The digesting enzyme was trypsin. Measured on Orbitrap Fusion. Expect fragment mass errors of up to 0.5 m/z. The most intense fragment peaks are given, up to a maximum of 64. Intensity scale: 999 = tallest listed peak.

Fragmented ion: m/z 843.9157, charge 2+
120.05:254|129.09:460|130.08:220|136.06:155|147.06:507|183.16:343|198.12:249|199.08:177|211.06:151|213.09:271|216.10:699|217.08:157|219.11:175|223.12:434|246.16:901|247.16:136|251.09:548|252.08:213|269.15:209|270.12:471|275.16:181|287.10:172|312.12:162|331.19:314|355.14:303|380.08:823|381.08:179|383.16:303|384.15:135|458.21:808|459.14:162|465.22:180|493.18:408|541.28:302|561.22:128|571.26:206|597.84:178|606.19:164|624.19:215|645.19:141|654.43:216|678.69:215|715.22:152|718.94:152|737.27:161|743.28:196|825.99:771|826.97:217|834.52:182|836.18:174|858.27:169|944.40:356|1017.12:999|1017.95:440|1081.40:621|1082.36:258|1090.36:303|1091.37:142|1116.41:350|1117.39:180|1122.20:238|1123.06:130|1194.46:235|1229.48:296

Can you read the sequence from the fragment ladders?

The precursor at m/z 843.9157, charge 2+, has a neutral mass of 1685.817 Da.

y ladder (C-terminus first), start = water + proton (19.018):
y1 147.06: +128.04 = K/Q
y2 246.16: +99.10 = V
y4 458.21: +212.05 = perhaps D + P, or L/I + V (order unknown)
y5 571.26: +113.05 = L/I
y ion 944.40: +373.14 = an unassigned stretch
y ion 1081.40: +137.00 = H
y ion 1194.46: +113.06 = L/I
The gap from the last y ion to the whole peptide (MH+) is 492.36, which corresponds to an unassigned stretch

Reading the b ions from the N-terminus, with a proton (1.007) as the start:
b2 251.09: +250.08 = perhaps H + L/I, or S + Y (order unknown)
b3 380.08: +128.99 = E
b4 493.18: +113.10 = L/I
b5 606.19: +113.01 = L/I
b6 743.28: +137.09 = H
b7 858.27: +114.99 = D
b9 1116.41: +258.14 = possibly E + E
b10 1229.48: +113.07 = L/I

That gives [250.08 Da]ELLHD[258.14 Da]L[212.05 Da]V(K/Q); these steps do not settle the rest. I and L are not distinguished.

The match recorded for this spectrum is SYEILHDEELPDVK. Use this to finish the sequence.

Gap 250.08 -> SY (250.095)
Gap 258.14 -> EE (258.085)
Gap 212.05 -> PD (212.080)
Whole peptide: calculated 1685.815 Da, measured 1685.817.

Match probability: 99%
What each peak is: 147.06 (y1); 246.16 (y2); 458.21 (y4); 571.26 (y5); 944.40 (y8); 1081.40 (y9); 541.28 (y9²⁺); 1194.46 (y10); 597.84 (y10²⁺); 654.43 (y11²⁺); 718.94 (y12²⁺); 251.09 (b2); 380.08 (b3); 493.18 (b4); 606.19 (b5); 743.28 (b6); 858.27 (b7); 1116.41 (b9); 1229.48 (b10); 129.09 (y1-H2O); 223.12 (a2); 465.22 (a4); 136.06 (Imm-Y); 381.08 (b3+i); 459.14 (y4+i); 1082.36 (y9+i); 1117.39 (b9+i)